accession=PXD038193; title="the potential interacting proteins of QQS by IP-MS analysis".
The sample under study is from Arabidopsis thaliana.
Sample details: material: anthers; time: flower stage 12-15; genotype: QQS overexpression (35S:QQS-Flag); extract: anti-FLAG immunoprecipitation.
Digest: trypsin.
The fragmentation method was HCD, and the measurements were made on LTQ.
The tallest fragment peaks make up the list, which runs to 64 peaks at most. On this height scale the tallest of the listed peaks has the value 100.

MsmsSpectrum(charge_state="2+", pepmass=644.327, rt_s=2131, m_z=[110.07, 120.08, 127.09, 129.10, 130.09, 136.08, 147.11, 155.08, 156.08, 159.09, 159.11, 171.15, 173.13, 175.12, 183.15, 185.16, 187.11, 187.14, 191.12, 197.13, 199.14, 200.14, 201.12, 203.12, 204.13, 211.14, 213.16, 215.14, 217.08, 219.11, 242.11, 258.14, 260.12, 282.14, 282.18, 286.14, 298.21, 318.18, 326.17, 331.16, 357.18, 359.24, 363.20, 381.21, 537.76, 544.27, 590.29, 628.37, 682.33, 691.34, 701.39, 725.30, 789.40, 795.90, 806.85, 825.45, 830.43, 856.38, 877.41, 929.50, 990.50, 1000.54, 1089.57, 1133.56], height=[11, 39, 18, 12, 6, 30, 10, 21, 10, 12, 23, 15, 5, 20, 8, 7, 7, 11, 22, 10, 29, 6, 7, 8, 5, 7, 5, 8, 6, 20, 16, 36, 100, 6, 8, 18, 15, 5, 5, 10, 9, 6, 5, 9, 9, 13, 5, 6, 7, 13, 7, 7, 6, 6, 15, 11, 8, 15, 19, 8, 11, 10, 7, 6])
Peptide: LTEYVFHLEH (90%)
Calculated monoisotopic mass: 1286.6295 Da
Share of listed intensity explained: 16%
Cleavages seen: 3 of 9
Measured neutral mass: 1286.639 Da
Stretches of unproven order: L1-T2, E3-V5, F6-E9
Labelled peaks: 110.07 is imm. H; 120.08 is imm. F; 136.08 is imm. Y; 156.08 is y1; 187.14 is a2; 197.13 is b2-H2O; 215.14 is b2; 326.17 is b3-H2O; 682.33 is y5